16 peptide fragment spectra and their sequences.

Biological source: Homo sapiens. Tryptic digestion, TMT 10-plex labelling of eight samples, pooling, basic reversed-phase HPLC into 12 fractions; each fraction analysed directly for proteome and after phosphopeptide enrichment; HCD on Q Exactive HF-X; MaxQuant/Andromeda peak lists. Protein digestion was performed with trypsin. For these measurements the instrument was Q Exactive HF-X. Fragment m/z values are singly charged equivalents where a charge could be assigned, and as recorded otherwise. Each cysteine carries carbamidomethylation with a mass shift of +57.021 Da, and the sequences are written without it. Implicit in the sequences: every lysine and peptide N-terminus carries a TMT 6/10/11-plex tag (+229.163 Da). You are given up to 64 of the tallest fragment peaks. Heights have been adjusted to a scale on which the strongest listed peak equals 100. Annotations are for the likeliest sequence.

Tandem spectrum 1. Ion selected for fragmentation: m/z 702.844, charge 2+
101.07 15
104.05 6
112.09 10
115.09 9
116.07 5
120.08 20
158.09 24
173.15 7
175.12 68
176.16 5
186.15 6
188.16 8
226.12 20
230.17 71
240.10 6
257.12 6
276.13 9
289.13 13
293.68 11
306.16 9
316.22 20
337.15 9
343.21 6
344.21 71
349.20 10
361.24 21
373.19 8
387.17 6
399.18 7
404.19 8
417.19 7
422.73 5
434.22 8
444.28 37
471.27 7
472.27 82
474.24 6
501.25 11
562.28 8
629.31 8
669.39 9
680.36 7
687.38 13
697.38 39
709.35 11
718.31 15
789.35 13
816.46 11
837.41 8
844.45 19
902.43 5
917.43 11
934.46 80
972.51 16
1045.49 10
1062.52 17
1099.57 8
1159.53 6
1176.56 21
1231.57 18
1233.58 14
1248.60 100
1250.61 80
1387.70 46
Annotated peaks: {"175.12": "y1", "687.38": "y6", "474.24": "b2", "718.31": "b4", "789.35": "b5", "902.43": "b6", "1159.53": "b8", "158.09": "y1-NH3", "101.07": "Imm-Q", "112.09": "Imm-R-NH3", "230.17": "cleaved tag"}
Assignment: EDEDALEQAR [90%]
Calculated monoisotopic mass: 1403.6731 Da; Measured neutral mass: 1403.673 Da

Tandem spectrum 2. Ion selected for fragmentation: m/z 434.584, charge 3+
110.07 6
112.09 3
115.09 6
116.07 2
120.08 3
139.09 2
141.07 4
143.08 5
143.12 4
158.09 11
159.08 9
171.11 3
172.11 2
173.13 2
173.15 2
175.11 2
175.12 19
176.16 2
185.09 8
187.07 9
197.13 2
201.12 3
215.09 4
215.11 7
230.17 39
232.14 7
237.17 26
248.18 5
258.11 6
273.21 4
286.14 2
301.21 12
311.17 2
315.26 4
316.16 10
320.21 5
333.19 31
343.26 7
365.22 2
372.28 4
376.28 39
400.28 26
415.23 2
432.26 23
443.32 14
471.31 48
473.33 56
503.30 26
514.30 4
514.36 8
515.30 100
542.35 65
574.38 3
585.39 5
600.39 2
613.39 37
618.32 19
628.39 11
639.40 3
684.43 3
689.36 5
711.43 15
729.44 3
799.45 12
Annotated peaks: {"175.12": "y1", "232.14": "y2", "333.19": "y3", "432.26": "y4", "503.30": "y5", "618.32": "y6", "689.36": "y7", "343.26": "b1", "400.28": "b2", "471.31": "b3", "542.35": "b4", "613.39": "b5", "684.43": "b6", "799.45": "b7", "158.09": "y1-NH3", "215.11": "y2-NH3", "316.16": "y3-NH3", "415.23": "y4-NH3", "315.26": "a1", "372.28": "a2", "443.32": "a3", "514.36": "a4", "585.39": "a5", "115.09": "int. AA-CO", "141.07": "int. TG-H2O", "143.08": "int. AA", "143.12": "int. AV-CO", "159.08": "int. TG", "171.11": "int. AV", "173.13": "int. VT-CO", "187.07": "int. AD", "201.12": "int. VT", "258.11": "int. AAD", "286.14": "int. DAV", "112.09": "Imm-R-NH3", "230.17": "cleaved tag"}
Assignment: LGAAAADAVTGR [99%]
Calculated monoisotopic mass: 1300.7302 Da; Measured neutral mass: 1300.730 Da

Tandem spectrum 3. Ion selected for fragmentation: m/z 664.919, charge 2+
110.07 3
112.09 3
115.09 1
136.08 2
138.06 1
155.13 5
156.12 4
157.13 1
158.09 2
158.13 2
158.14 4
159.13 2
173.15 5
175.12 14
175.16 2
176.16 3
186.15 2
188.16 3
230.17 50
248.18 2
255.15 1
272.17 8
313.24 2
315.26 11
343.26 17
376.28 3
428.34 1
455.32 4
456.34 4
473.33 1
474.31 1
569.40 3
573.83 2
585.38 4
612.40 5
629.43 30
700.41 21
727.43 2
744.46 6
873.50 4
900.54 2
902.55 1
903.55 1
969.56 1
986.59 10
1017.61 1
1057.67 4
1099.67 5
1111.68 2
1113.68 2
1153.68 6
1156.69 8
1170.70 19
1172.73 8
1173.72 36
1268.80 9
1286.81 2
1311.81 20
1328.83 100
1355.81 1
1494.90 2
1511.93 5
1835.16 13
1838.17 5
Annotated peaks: {"175.12": "y1", "272.17": "y2", "629.43": "y3", "744.46": "y4", "873.50": "y5", "986.59": "y6", "343.26": "b1", "456.34": "b2", "585.38": "b3", "700.41": "b4", "1057.67": "b5", "158.09": "y1-NH3", "255.15": "y2-NH3", "612.40": "y3-NH3", "727.43": "y4-NH3", "969.56": "y6-NH3", "315.26": "a1", "428.34": "a2", "1328.83": "parent", "112.09": "Imm-R-NH3", "230.17": "cleaved tag"}
Assignment: LIEDKPR [99%]
Calculated monoisotopic mass: 1327.8229 Da; Measured neutral mass: 1327.823 Da

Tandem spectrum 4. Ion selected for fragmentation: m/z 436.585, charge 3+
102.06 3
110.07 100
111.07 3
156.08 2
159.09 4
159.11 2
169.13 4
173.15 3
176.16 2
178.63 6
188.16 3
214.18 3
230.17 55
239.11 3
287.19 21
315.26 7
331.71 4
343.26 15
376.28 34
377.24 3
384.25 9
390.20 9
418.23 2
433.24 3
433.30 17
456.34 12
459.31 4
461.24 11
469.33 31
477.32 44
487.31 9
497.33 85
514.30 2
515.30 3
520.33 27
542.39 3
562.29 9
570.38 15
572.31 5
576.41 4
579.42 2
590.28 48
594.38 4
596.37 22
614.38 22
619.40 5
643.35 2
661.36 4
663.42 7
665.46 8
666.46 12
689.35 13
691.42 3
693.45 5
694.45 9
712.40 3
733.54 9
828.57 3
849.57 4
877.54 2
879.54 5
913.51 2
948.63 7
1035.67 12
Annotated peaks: {"376.28": "y1", "433.30": "y2", "520.33": "y3", "619.40": "y4", "390.20": "b1", "461.24": "b2", "590.28": "b3", "689.35": "b4", "433.24": "a2", "562.29": "a3", "661.36": "a4", "102.06": "Imm-E", "230.17": "cleaved tag"}
Assignment: CAEVVSGK [99%]
Calculated monoisotopic mass: 1306.7321 Da; Measured neutral mass: 1306.733 Da

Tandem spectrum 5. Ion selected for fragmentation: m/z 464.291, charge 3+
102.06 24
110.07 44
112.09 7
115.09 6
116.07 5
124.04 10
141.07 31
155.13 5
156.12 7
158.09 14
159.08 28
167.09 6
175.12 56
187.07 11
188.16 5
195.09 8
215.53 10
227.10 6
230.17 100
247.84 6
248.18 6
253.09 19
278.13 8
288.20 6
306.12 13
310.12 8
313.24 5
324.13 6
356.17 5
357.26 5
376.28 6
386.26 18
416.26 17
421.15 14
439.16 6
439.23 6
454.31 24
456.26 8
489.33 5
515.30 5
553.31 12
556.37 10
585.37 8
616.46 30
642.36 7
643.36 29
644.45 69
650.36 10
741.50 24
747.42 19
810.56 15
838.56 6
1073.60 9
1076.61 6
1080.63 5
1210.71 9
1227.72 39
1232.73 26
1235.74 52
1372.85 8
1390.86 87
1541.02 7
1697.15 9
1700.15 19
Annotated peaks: {"175.12": "y1", "456.26": "y4", "553.31": "y5", "650.36": "y6", "747.42": "y7", "644.45": "b2", "741.50": "b3", "838.56": "b4", "158.09": "y1-NH3", "439.23": "y4-NH3", "616.46": "a2", "810.56": "a4", "1390.86": "parent", "112.09": "Imm-R-NH3", "230.17": "cleaved tag"}
Assignment: GKPPPPPSR [99%]
Calculated monoisotopic mass: 1389.8498 Da; Measured neutral mass: 1389.851 Da

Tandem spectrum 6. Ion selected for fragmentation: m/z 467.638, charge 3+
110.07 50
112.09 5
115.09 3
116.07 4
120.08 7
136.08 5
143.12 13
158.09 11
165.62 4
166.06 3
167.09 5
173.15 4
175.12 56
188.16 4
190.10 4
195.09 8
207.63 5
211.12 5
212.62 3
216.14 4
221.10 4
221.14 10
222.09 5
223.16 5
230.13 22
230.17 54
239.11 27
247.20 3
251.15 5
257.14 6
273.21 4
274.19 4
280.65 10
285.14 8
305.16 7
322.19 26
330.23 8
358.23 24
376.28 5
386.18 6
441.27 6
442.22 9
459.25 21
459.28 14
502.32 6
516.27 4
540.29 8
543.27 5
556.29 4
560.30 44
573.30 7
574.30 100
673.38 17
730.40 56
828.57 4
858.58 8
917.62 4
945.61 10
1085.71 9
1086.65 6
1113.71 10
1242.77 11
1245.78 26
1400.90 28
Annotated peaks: {"175.12": "y1", "858.58": "b4", "945.61": "b5", "1113.71": "b7", "158.09": "y1-NH3", "273.21": "a1", "917.62": "a5", "1085.71": "a7", "1400.90": "parent", "112.09": "Imm-R-NH3", "230.17": "cleaved tag"}
Assignment: ASLKSPALR [90%]
Calculated monoisotopic mass: 1399.8917 Da; Measured neutral mass: 1399.892 Da

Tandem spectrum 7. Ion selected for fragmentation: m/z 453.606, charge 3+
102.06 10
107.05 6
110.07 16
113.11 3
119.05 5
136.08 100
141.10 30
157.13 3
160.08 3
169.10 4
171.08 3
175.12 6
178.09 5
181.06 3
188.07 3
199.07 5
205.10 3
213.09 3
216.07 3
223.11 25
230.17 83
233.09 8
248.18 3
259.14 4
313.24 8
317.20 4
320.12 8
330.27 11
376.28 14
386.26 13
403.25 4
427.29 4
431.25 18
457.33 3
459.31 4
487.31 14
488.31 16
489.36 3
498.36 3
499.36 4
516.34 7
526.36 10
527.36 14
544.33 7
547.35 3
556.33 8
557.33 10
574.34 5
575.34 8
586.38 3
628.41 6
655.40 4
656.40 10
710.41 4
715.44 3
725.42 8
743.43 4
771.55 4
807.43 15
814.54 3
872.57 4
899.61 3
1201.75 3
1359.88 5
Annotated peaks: {"376.28": "y1", "489.36": "y2", "317.20": "b1", "431.25": "b2", "544.33": "b3", "586.38": "y3-NH3", "403.25": "a2", "516.34": "a3", "230.17": "cleaved tag"}
Assignment: SNLPDNLK [90%]
Calculated monoisotopic mass: 1357.7971 Da; Measured neutral mass: 1357.796 Da

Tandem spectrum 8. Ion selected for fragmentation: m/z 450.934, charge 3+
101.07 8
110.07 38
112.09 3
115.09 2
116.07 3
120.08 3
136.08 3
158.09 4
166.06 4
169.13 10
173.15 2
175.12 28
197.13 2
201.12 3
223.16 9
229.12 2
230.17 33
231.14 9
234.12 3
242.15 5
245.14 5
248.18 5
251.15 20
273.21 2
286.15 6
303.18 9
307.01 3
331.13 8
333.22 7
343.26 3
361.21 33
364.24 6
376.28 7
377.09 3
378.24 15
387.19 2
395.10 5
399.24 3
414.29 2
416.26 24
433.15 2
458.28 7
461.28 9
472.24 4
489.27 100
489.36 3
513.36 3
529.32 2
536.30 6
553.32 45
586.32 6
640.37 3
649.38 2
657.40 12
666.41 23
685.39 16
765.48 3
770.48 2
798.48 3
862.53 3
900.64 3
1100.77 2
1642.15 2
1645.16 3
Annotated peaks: {"175.12": "y1", "303.18": "y2", "416.26": "y3", "553.32": "y4", "666.41": "y5", "765.48": "y6", "862.53": "y7", "361.21": "b1", "489.27": "b2", "586.32": "b3", "685.39": "b4", "798.48": "b5", "158.09": "y1-NH3", "286.15": "y2-NH3", "399.24": "y3-NH3", "536.30": "y4-NH3", "649.38": "y5-NH3", "472.24": "b2-NH3", "333.22": "a1", "461.28": "a2", "657.40": "a4", "770.48": "a5", "169.13": "int. PV-CO", "197.13": "int. PV", "223.16": "int. IH-CO", "242.15": "int. LQ", "251.15": "int. IH", "364.24": "int. IHL", "101.07": "Imm-Q", "110.07": "Imm-H", "112.09": "Imm-R-NH3", "230.17": "cleaved tag"}
Assignment: MQPVIHLQR [99%]
Calculated monoisotopic mass: 1349.7805 Da; Measured neutral mass: 1349.780 Da

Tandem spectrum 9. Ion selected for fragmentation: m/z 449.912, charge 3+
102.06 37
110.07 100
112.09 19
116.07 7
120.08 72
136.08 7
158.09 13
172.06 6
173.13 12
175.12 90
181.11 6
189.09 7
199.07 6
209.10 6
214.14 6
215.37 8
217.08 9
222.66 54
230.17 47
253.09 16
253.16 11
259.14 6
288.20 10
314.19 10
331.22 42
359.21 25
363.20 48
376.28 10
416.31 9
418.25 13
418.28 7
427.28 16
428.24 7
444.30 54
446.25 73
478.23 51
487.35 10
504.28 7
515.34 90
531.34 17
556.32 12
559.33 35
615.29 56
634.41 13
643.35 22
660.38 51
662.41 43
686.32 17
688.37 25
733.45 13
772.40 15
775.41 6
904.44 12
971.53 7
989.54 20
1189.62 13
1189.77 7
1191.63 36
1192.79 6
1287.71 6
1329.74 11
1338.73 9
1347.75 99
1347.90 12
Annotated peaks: {"175.12": "y1", "363.20": "y3", "478.23": "y4", "615.29": "y5", "686.32": "y6", "331.22": "b1", "444.30": "b2", "515.34": "b3", "662.41": "b4", "733.45": "b5", "158.09": "y1-NH3", "259.14": "y2-NH3", "416.31": "a2", "487.35": "a3", "634.41": "a4", "181.11": "int. AH-CO", "189.09": "int. ST", "209.10": "int. AH", "253.09": "int. HD", "110.07": "Imm-H", "112.09": "Imm-R-NH3", "120.08": "Imm-F", "230.17": "cleaved tag"}
Assignment: TIAFAHDSTR [99%]
Calculated monoisotopic mass: 1346.7146 Da; Measured neutral mass: 1346.714 Da

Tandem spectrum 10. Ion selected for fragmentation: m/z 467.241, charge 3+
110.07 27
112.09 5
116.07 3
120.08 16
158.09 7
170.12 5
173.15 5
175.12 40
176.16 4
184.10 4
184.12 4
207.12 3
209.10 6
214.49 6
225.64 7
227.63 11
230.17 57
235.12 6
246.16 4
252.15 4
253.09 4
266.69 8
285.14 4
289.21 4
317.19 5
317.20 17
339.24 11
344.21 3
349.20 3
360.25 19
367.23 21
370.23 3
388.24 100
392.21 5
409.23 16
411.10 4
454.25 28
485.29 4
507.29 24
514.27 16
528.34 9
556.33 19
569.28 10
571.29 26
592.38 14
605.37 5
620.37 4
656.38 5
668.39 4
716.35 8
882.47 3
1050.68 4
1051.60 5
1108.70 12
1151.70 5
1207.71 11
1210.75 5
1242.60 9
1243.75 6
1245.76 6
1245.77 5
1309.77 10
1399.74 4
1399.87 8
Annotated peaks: {"175.12": "y1", "246.16": "y2", "317.19": "y3", "454.25": "y4", "227.63": "y4^2+", "569.28": "y5", "285.14": "y5^2+", "716.35": "y6", "367.23": "b1", "184.12": "b1^2+", "514.27": "b2", "571.29": "b3", "158.09": "y1-NH3", "507.29": "b3-CH4SO", "620.37": "b4-CH4SO", "882.47": "b6-CH4SO", "339.24": "a1", "110.07": "Imm-H", "112.09": "Imm-R-NH3", "120.08": "Imm-F", "230.17": "cleaved tag"}
Assignment: HM(+15.99)GLFDHAAR [99%]
Calculated monoisotopic mass: 1398.7029 Da; Measured neutral mass: 1398.701 Da

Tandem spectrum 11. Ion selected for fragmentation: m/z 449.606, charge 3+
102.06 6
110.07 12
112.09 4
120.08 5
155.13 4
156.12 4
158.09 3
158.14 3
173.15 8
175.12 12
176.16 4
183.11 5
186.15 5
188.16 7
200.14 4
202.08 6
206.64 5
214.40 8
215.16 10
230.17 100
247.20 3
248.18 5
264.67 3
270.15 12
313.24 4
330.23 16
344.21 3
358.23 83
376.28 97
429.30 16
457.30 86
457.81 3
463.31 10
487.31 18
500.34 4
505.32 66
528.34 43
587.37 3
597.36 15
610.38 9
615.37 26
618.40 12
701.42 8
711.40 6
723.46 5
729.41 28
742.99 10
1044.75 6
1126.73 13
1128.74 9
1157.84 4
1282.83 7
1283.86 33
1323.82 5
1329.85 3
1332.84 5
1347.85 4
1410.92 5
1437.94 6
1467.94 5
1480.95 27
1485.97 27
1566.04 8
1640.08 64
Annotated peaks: {"376.28": "y1", "505.32": "y2", "618.40": "y3", "358.23": "b1", "457.30": "b2", "528.34": "b3", "615.37": "b4", "729.41": "b5", "487.31": "y2-H2O", "597.36": "b4-H2O", "711.40": "b5-H2O", "330.23": "a1", "429.30": "a2", "500.34": "a3", "587.37": "a4", "701.42": "a5", "202.08": "int. SN", "102.06": "Imm-E", "230.17": "cleaved tag"}
Assignment: QVASNLEK [99%]
Calculated monoisotopic mass: 1345.7971 Da; Measured neutral mass: 1345.796 Da

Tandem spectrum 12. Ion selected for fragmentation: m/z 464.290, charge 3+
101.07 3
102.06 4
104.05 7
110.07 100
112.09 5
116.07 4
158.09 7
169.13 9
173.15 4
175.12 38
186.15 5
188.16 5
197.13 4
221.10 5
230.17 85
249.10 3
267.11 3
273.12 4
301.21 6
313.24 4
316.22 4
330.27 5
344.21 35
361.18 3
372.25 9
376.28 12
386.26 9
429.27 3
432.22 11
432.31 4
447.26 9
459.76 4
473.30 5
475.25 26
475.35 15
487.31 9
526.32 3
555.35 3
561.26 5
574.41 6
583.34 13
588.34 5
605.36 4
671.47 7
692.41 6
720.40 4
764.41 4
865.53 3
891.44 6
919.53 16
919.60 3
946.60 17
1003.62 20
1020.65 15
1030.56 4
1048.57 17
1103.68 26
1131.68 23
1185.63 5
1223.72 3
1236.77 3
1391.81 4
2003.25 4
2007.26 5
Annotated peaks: {"376.28": "y1", "475.35": "y2", "574.41": "y3", "671.47": "y4", "301.21": "b1", "372.25": "b2", "526.32": "b4", "583.34": "b5", "720.40": "b6", "555.35": "a5", "692.41": "a6", "110.07": "Imm-H", "230.17": "cleaved tag"}
Assignment: AAPGGHPVVK [99%]
Calculated monoisotopic mass: 1389.8498 Da; Measured neutral mass: 1389.848 Da

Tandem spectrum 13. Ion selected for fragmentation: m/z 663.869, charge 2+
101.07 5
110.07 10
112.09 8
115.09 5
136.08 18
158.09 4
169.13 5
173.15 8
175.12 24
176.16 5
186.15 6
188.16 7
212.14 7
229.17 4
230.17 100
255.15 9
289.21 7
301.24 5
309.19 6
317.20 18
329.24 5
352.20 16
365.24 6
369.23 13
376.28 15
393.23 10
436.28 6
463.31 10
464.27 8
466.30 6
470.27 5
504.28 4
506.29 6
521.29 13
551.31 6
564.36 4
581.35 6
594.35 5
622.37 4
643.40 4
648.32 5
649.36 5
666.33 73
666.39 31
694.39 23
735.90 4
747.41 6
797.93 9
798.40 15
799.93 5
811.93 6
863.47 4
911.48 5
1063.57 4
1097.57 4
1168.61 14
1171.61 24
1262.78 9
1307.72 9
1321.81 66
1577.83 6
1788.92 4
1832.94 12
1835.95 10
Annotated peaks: {"376.28": "y1", "463.31": "y2", "564.36": "y3", "863.47": "y6", "317.20": "b1", "464.27": "b2", "551.31": "b3", "666.33": "b4", "643.40": "y4-H2O", "648.32": "b4-H2O", "289.21": "a1", "436.28": "a2", "230.17": "cleaved tag"}
Assignment: SFSDPTSK [99%]
Calculated monoisotopic mass: 1325.7233 Da; Measured neutral mass: 1325.723 Da

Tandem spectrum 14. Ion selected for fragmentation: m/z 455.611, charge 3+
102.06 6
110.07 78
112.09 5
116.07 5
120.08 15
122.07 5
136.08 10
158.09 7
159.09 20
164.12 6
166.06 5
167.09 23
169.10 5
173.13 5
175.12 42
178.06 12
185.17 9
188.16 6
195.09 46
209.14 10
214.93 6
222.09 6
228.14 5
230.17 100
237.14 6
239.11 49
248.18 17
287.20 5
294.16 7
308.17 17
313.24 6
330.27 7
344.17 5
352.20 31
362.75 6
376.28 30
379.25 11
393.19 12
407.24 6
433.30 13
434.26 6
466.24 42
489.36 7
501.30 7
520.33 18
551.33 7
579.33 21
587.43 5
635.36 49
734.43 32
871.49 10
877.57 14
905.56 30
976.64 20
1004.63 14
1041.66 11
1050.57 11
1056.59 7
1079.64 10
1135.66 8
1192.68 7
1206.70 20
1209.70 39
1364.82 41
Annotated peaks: {"175.12": "y1", "434.26": "b2", "905.56": "b4", "1004.63": "b5", "158.09": "y1-NH3", "344.17": "y2-NH3", "877.57": "a4", "976.64": "a5", "1364.82": "parent", "112.09": "Imm-R-NH3", "120.08": "Imm-F", "159.09": "Imm-W", "230.17": "cleaved tag"}
Assignment: GFNKVWR [90%]
Calculated monoisotopic mass: 1363.8130 Da; Measured neutral mass: 1363.811 Da

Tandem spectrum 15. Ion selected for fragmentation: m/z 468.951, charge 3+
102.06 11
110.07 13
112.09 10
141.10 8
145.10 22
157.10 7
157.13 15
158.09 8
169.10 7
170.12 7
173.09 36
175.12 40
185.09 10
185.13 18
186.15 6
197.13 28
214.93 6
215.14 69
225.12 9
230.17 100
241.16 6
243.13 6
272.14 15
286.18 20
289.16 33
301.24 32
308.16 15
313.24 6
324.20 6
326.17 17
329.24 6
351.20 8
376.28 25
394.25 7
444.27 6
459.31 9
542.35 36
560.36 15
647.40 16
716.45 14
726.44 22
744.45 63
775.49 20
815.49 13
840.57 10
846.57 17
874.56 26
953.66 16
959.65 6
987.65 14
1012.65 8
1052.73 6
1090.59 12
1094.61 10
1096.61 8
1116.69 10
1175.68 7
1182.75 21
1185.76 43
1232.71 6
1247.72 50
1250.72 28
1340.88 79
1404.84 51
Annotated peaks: {"175.12": "y1", "289.16": "y2", "775.49": "b3", "874.56": "b4", "987.65": "b5", "1116.69": "b6", "158.09": "y1-NH3", "272.14": "y2-NH3", "846.57": "a4", "959.65": "a5", "1404.84": "parent", "102.06": "Imm-E", "112.09": "Imm-R-NH3", "230.17": "cleaved tag"}
Assignment: GMKVIENR [90%]
Calculated monoisotopic mass: 1403.8324 Da; Measured neutral mass: 1403.831 Da

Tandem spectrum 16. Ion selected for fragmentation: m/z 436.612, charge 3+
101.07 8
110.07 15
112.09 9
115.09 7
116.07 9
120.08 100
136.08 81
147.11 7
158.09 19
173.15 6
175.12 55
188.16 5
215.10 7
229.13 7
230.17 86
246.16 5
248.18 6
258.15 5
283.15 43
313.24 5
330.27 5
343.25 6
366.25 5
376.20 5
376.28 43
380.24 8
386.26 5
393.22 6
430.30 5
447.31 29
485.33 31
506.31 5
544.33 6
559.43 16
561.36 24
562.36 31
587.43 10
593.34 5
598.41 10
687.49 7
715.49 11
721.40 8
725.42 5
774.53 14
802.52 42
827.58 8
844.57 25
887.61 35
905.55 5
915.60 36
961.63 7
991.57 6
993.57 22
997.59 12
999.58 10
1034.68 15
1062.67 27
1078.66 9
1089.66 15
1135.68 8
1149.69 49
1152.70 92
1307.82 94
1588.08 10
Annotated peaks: {"175.12": "y1", "246.16": "y2", "393.22": "y3", "506.31": "y4", "593.34": "y5", "721.40": "y6", "587.43": "b1", "715.49": "b2", "802.52": "b3", "915.60": "b4", "1062.67": "b5", "158.09": "y1-NH3", "229.13": "y2-NH3", "376.20": "y3-NH3", "559.43": "a1", "687.49": "a2", "774.53": "a3", "887.61": "a4", "1034.68": "a5", "1307.82": "parent", "101.07": "Imm-Q", "112.09": "Imm-R-NH3", "120.08": "Imm-F", "230.17": "cleaved tag"}
Assignment: KQSLFAR [99%]
Calculated monoisotopic mass: 1306.8127 Da; Measured neutral mass: 1306.814 Da